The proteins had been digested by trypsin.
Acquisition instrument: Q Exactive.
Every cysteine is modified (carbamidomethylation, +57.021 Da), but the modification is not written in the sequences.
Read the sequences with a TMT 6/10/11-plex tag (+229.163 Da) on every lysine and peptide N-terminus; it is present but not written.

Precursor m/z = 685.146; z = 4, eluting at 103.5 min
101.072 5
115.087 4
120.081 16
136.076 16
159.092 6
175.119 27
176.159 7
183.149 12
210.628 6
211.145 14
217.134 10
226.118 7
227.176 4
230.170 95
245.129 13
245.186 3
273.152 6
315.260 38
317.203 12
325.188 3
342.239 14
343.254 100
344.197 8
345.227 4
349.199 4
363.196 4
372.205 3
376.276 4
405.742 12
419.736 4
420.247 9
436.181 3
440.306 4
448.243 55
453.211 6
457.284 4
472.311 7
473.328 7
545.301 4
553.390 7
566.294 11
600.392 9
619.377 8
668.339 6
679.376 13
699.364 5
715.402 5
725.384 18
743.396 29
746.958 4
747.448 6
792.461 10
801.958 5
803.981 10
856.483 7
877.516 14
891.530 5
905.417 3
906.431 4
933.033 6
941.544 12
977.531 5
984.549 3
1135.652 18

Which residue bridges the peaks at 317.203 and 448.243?
Delta = 131.040; match: methionine (M) (residue mass 131.040).

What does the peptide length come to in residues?
The peptide has 19 residues.

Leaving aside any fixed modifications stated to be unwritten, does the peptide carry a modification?
No.

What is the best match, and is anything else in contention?
SMPPTIQFNKPFVIILYDR
Estimated probability: 99%

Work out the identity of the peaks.
whole tag 230.170
b(2) 448.243
b(5) 743.396
y(1) 175.119
y(9) 1135.652
b(5)-H2O 725.384
immonium F 120.081
immonium Y 136.076
y(12)++ 877.516
internal PF 245.129
y(5) 679.376
b(1) 317.203
y(13)++ 941.544
y(4) 566.294
y(11)++ 803.981
internal PF-CO 217.134
y(6) 792.461
a(2) 420.247
internal PFV 344.197
internal FNK 619.377
internal NK 472.311
b(6) 856.483
y(3) 453.211
y(13)-NH3++ 933.033
b(10)++ 801.958
y(7) 891.530
a(5) 715.402
immonium Q 101.072
y(10)++ 746.958
internal II 227.176
internal PFVI 457.284
b(3) 545.301
y(3)-NH3 436.181

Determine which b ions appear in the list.
b1, b2, b3, b5, b6 and b10.

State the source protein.
Serpin domain-containing protein (SERPINA4, A0ABI7Y024), residues 450 to 468.

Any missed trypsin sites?
Zero missed sites.